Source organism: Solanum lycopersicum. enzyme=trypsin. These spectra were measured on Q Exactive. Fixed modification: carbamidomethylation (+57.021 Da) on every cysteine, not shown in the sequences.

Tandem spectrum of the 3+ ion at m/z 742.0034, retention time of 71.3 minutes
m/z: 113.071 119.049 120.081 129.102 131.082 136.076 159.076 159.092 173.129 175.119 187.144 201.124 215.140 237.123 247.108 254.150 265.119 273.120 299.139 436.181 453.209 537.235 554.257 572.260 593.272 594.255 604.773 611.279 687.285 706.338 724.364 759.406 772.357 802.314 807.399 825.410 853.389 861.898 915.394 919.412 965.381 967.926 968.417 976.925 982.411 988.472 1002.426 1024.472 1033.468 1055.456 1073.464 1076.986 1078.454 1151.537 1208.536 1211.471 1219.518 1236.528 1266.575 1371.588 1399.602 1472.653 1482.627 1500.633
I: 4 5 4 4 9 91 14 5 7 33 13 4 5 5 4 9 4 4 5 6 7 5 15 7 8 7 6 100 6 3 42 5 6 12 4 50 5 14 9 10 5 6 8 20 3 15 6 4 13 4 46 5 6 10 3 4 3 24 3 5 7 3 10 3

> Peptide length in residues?
Peptide length = 18 residues.

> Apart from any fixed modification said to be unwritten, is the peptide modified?
Negative.

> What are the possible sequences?
- ASLDDNRWDYYTIGTYDR (confidence 99%)

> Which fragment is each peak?
611.279	y5+
136.076	immonium Y
825.410	y7+
1073.464	b9+
724.364	y6+
175.119	y1+
1236.528	b10+
976.925	y15++
988.472	y8+
554.257	y4+
159.076	b2+
861.898	y13++
1033.468	y16++
187.144	int TI-CO
919.412	y14++
1151.537	y9+
1482.627	b12-H2O+
131.082	a2+
254.150	b3-H2O+
968.417	y15-NH3++
593.272	y5-H2O+
173.129	int SL-CO
1399.602	b11+
594.255	y5-NH3+
453.209	y3+
572.260	int DNRW
436.181	y3-NH3+
772.357	b7+
967.926	b16++
853.389	y13-NH3++
215.140	int TI
1076.986	y17++
159.092	immonium W
237.123	int YT-CO
537.235	b9++
265.119	int YT
807.399	y7-H2O+
273.120	y2-NH3+
247.108	int YT-H2O
1055.456	b9-H2O+
201.124	int SL
1266.575	y10+
1472.653	a12+
1500.633	b12+
1208.536	a10+